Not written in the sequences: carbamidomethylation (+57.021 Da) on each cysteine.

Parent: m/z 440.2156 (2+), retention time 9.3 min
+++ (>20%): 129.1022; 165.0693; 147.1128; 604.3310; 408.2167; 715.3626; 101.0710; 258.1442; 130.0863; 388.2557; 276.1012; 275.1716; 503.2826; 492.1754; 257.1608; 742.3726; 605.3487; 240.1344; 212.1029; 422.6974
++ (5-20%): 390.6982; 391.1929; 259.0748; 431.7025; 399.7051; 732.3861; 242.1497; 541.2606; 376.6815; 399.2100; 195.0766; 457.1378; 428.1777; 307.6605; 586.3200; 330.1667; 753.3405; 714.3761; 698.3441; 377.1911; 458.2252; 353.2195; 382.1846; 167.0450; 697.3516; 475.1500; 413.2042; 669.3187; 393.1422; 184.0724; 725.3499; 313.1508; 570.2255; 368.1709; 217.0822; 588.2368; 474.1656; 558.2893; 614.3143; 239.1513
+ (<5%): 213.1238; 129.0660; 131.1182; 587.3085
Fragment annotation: 147.1128 [y1 +K], 275.1716 [y2 +Q], 388.2557 [y3 +L], 503.2826 [y4 +D], 604.3310 [y5 +T], 732.3861 [y6 +Q], 276.1012 [b2 +M[Oxidation]Q], 492.1754 [b4 +TD], 129.1022 [y1-H2O], 130.0863 [y1-NH3], 257.1608 [y2-H2O], 258.1442 [y2-NH3], 586.3200 [y5-H2O], 587.3085 [y5-NH3], 714.3761 [y6-H2O], 715.3626 [y6-NH3], 212.1029 [b2-CH4SO], 259.0748 [b2-NH3], 313.1508 [b3-CH4SO], 428.1777 [b4-CH4SO], 474.1656 [b4-H2O], 475.1500 [b4-NH3], 541.2606 [b5-CH4SO], 588.2368 [b5-NH3], 669.3187 [b6-CH4SO], 408.2167 [parent-CH4SO++], 431.7025 [parent-NH3++], 217.0822 [int TD], 242.1497 [int LQ], 330.1667 [int TDL], 458.2252 [int QTDL], 101.0710 [imm. Q]
Putative peptide: M[Oxidation]QTDLQK
Probability correct: 99%
PTMs: oxidation on M1
Formula: C35H62N10O14S
Mass error: -0.1 ppm
Matched intensity: 70%
Backbone bonds with an ion: 6 of 6
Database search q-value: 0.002
Observed mass: 878.417 Da
Specificity: one end was not made by the enzyme

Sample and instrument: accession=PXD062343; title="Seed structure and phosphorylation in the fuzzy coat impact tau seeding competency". The sample was prepared from Homo sapiens. Experimental condition: treatment: SAPK4 (MAPK13) kinase. Peptides were produced with trypsin as the protease. MS/MS on Orbitrap Exploris 480, fragmentation by HCD.